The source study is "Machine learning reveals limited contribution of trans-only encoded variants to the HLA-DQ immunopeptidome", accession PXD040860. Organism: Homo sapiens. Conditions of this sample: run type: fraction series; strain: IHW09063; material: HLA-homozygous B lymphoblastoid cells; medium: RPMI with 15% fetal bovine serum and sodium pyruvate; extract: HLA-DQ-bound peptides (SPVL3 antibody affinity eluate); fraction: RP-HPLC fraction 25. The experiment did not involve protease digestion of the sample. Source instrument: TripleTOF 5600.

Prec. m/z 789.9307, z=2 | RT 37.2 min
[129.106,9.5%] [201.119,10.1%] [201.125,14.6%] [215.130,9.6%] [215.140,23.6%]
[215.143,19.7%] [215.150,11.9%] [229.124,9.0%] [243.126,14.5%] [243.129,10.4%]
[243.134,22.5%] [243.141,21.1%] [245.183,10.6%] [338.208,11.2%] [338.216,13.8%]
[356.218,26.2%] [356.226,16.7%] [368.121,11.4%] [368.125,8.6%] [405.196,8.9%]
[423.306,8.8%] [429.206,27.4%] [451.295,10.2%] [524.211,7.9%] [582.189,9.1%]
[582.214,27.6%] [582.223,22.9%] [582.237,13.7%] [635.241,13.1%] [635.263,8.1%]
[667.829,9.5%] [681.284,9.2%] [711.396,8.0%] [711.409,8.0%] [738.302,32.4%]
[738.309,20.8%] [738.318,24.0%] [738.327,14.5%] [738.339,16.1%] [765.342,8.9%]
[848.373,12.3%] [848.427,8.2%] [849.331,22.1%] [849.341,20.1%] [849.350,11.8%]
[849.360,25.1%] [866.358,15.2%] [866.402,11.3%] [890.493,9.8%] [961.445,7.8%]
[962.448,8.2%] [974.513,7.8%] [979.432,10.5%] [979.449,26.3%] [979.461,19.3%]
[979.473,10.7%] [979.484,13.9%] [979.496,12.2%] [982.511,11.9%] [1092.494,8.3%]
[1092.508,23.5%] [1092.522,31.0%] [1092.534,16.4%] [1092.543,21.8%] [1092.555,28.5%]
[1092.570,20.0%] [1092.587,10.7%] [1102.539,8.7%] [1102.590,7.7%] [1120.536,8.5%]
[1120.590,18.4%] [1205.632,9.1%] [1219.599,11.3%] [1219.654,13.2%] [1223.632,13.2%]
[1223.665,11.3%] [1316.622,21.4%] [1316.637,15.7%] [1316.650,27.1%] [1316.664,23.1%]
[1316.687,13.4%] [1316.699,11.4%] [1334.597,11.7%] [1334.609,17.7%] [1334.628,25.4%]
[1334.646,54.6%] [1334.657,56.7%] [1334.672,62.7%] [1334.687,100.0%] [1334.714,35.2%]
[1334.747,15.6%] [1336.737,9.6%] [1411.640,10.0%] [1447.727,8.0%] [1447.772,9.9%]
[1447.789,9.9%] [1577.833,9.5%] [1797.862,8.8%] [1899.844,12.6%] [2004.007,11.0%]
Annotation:
a2	215.140
b2	243.134
y2	245.183
b3-H2O	338.208
b3	356.218
b4-H2O	451.295
b12++	667.829
b8	890.493
y9	982.511
y10-H2O	1092.534
a10	1092.570
b10-H2O	1102.539
b10	1120.590
y11-H2O	1205.632
b11	1219.654
y11	1223.632
b12-H2O	1316.650
b12	1334.657
y12	1336.737
b13	1447.727
Possible identities: {"ELLLQGVHDDVDII": 0.99}
Mods: none
Monoisotopic mass: 1577.8301 Da
Precursor mass error: +10.6 ppm
Intensity explained: 20%
Taxon: Homo sapiens
Stretches of unproven order: E1-L2, L4-Q5, G6-H8